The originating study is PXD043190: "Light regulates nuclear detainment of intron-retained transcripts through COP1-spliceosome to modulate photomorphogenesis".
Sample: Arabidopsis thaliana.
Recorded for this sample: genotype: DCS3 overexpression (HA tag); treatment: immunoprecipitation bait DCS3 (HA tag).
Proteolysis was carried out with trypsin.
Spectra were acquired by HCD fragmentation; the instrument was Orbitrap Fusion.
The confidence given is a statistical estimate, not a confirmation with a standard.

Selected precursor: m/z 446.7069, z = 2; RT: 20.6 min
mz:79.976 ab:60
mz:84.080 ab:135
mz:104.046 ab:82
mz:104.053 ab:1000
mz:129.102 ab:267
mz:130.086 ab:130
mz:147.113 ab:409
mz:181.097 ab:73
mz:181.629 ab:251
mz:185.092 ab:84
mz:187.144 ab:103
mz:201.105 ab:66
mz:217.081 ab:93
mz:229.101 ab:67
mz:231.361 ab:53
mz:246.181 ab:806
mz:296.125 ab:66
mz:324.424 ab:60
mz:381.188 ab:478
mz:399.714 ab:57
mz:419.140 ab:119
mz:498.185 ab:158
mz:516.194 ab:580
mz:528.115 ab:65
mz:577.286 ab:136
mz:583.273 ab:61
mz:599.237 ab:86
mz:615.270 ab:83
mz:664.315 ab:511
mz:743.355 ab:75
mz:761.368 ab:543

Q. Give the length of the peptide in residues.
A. 8 amino acid residues.

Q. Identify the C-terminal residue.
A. Lysine, written K.

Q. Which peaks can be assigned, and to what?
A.
147.113 → y1 +K
246.181 → y2 +V
577.286 → y5 +ESD
664.315 → y6 +S
761.368 → y7 +P
381.188 → y7^2
229.101 → b2 +MP
129.102 → y1-H2O
130.086 → y1-NH3
743.355 → y7-H2O
201.105 → a2
185.092 → internal PS
217.081 → internal SE
419.140 → internal SESD
516.194 → internal PSESD
84.080 → Imm-K-NH3
104.053 → Imm-M

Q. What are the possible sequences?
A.
  MPSESDVK: 0.98

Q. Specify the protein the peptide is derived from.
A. 4-alpha-glucanotransferase DPE2 (DPE2, Q8RXD9), residues 784 to 791 (not unique: other genes encoding it, 4).